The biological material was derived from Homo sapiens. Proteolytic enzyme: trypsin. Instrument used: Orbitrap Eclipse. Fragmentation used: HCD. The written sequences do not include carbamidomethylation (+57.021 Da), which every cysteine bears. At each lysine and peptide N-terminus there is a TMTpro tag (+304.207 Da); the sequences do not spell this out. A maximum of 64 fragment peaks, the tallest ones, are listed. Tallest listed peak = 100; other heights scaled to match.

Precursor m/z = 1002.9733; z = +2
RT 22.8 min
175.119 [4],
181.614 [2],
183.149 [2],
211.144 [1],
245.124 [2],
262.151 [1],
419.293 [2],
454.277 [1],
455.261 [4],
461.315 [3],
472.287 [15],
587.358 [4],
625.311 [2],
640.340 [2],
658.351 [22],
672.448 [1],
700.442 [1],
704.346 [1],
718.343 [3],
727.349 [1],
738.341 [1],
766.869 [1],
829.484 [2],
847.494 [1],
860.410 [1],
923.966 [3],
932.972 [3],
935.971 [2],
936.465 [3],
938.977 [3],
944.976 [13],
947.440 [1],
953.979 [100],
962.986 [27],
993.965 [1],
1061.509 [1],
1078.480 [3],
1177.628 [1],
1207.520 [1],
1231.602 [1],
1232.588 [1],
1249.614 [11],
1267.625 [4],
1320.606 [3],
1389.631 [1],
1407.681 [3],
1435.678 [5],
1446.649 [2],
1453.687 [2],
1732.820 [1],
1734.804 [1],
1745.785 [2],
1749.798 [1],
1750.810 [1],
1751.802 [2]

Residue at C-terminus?
It is arginine (R).

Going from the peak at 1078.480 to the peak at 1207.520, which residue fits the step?
A gap of 129.040 fits glutamate (E), residue mass 129.043.

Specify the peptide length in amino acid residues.
15 residues long.

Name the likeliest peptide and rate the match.
- RGS(+79.97)LEMSSDGEPLSR: 99%

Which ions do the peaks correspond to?
175.12 y1, 183.15 internal PL-CO, 211.14 internal PL, 245.12 y2-NH3, 262.15 y2, 454.28 y4-H2O, 455.26 y4-NH3, 461.32 b1, 472.29 y4, 587.36 b3-H3PO4, 625.31 b9-H3PO4++, 640.34 y6-H2O, 658.35 y6, 700.44 b4-H3PO4, 718.34 b11-H3PO4++, 766.87 b12-H3PO4++, 829.48 b5-H3PO4, 860.41 y8, 947.44 y9, 953.98 precursor-H3PO4++, 993.97 precursor-H2O++, 1078.48 y10, 1207.52 y11, 1249.61 b9-H3PO4, 1320.61 y12, 1389.63 y13-H3PO4, 1435.68 b11-H3PO4, 1446.65 y14-H3PO4

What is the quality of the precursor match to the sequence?
From the calculated m/z, 1002.9727, an error of +0.6 ppm follows.

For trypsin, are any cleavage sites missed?
1, on the C-terminal side of R1.

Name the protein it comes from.
Zinc finger protein AEBP2 (AEBP2, Q6ZN18), residues 204 to 218.